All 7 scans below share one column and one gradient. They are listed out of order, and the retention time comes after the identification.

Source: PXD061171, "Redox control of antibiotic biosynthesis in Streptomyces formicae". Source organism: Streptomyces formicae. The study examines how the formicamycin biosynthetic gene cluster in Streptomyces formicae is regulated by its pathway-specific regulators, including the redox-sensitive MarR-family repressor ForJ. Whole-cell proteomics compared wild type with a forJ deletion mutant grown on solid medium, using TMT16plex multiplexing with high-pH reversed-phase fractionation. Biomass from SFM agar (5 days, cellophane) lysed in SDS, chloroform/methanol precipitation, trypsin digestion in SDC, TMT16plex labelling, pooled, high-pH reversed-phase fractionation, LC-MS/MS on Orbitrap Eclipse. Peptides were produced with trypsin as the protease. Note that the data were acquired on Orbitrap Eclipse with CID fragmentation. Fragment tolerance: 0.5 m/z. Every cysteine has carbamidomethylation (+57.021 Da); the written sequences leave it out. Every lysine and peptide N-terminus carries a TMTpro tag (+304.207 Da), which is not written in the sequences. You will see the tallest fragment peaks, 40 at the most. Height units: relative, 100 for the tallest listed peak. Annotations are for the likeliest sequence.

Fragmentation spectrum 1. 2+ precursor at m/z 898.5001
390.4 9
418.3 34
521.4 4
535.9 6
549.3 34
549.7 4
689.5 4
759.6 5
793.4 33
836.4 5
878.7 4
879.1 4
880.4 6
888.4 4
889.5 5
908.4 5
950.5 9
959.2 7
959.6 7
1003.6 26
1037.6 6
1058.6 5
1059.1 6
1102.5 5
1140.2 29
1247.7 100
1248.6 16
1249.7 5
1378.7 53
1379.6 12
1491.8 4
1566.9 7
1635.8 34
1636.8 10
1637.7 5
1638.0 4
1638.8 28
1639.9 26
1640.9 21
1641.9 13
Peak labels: {"1247.7": "y11", "1378.7": "y12", "418.3": "b1", "549.3": "b2", "793.4": "y7", "1003.6": "b6", "1248.6": "y11 13C", "1379.6": "y12 13C", "390.4": "a1", "1037.6": "y9", "1249.7": "b8", "908.4": "y8", "759.6": "b4", "889.5": "prec-H2O 2+", "1102.5": "b7", "888.4": "b5", "521.4": "a2"}
Match: LMPIEDVFTITGR (prob. 99%)
Retention time: 101.9 min

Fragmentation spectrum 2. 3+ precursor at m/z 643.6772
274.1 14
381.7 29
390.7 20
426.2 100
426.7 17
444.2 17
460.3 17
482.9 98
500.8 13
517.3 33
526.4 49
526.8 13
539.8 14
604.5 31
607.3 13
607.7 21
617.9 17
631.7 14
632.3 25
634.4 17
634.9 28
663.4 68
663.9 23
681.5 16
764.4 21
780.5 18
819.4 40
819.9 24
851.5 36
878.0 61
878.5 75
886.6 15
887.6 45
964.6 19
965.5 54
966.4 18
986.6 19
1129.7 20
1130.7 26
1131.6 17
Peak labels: {"426.2": "b6 2+", "482.9": "b7 2+ or y9 2+", "663.4": "b10 2+ or b4-H2O", "878.0": "b15 2+", "965.5": "y9", "526.4": "b8 2+", "819.4": "b14-H2O 2+", "851.5": "b6", "517.3": "y5", "604.5": "y6", "764.4": "y7", "390.7": "b5 2+", "964.6": "b7", "966.4": "y9 13C", "780.5": "b5", "460.3": "y4", "681.5": "b4", "274.1": "y2", "539.8": "y10 2+"}
Match: FAGTVALSNCSGSVVR (prob. 99%)
Retention time: 70.0 min

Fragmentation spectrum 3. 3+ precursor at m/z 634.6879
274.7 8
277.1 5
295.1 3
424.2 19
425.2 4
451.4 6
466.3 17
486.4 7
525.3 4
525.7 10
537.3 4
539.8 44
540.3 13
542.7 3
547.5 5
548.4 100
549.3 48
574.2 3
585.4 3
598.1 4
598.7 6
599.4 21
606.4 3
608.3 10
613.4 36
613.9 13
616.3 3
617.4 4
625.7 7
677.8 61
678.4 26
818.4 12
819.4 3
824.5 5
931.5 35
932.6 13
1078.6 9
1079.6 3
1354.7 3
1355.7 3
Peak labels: {"548.4": "y2", "677.8": "b9 2+", "549.3": "y2 13C", "539.8": "b7 2+", "613.4": "b8 2+", "931.5": "b6", "466.3": "b6 2+", "932.6": "b6 13C", "818.4": "b5", "1078.6": "b7", "274.7": "y2 2+", "486.4": "y5 2+", "451.4": "y1", "824.5": "y4", "1354.7": "b9", "1079.6": "b7 13C", "819.4": "b5 13C", "1355.7": "b9 13C", "542.7": "y6 2+"}
Match: SDDPVIFFEPK (prob. 99%)
Retention time: 89.3 min

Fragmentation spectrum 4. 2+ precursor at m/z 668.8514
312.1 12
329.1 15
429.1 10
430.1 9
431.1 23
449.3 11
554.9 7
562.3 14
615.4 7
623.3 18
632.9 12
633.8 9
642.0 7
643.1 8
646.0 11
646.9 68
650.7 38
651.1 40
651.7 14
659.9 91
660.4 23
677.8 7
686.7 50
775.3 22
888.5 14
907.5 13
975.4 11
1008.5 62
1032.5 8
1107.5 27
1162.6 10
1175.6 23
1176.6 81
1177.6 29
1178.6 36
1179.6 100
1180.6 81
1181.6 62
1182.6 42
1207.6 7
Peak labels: {"659.9": "prec-H2O 2+", "1008.5": "b8", "775.3": "y8", "329.1": "y3", "888.5": "y9", "562.3": "b3", "907.5": "b7", "312.1": "y3-NH3", "449.3": "b2", "975.4": "y10", "1162.6": "b10"}
Match: GSIGGCATPGR (prob. 99%)
Retention time: 41.1 min

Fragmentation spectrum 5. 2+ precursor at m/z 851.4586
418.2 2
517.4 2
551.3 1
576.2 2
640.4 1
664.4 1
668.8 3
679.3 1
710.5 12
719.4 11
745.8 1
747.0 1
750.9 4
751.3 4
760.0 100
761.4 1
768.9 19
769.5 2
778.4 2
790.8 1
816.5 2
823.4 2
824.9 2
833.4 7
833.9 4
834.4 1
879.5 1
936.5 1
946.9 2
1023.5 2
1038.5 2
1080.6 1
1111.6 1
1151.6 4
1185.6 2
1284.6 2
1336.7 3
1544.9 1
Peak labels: {"1151.6": "b9", "1336.7": "b11", "778.4": "b4", "1185.6": "y12", "1284.6": "y13", "418.2": "b1", "517.4": "b2", "879.5": "b5", "551.3": "y5", "1080.6": "b8", "664.4": "b3"}
Match: IVFNTGSGAGQTVF (prob. 99%)
Retention time: 90.7 min

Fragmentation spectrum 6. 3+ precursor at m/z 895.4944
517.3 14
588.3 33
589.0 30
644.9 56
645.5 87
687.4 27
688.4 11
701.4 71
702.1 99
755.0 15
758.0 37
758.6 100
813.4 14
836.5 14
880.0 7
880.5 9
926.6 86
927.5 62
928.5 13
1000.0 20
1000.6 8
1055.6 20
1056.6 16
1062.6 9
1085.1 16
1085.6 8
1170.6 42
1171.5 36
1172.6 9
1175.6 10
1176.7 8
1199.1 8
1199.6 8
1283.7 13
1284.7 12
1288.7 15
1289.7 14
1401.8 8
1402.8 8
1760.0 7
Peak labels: {"926.6": "y10", "701.4": "b10 2+", "927.5": "y10 13C", "644.9": "b9 2+", "1170.6": "y12", "758.0": "b11 2+", "1171.5": "y12 13C", "588.3": "b8 2+", "687.4": "y7", "1000.0": "b16 2+", "1055.6": "y11", "1056.6": "y11 13C", "1288.7": "b9", "517.3": "y5", "1289.7": "b9 13C", "836.5": "b5", "1283.7": "y13", "1284.7": "y13 13C", "688.4": "y7 13C", "1175.6": "b8", "880.5": "b13 2+", "1062.6": "b7", "1199.1": "b20 2+", "1176.7": "b8 13C", "1401.8": "b10"}
Match: ALMTDPELLLLDEPAAGLDLGGR (prob. 90%)
Retention time: 106.3 min

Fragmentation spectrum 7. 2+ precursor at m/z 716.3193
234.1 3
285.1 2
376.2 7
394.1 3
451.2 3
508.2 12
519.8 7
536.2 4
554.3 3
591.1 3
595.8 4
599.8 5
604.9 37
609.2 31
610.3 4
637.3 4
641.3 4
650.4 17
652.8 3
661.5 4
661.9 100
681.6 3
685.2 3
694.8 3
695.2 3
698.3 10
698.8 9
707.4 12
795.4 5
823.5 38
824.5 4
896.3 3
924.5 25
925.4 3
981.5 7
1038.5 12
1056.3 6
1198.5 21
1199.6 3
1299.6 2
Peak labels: {"823.5": "b4", "609.2": "y6", "924.5": "b5", "1198.5": "b8", "707.4": "prec-H2O 2+", "508.2": "y5", "1038.5": "b7", "376.2": "b1", "981.5": "b6", "1056.3": "y9", "637.3": "b3", "824.5": "b4 13C", "536.2": "b2", "610.3": "y6 13C", "394.1": "y3", "451.2": "y4", "896.3": "y8", "925.4": "b5 13C", "234.1": "y2", "1199.6": "b8 13C", "1299.6": "b9"}
Match: ACTWTGGCTN (prob. 99%)
Retention time: 52.8 min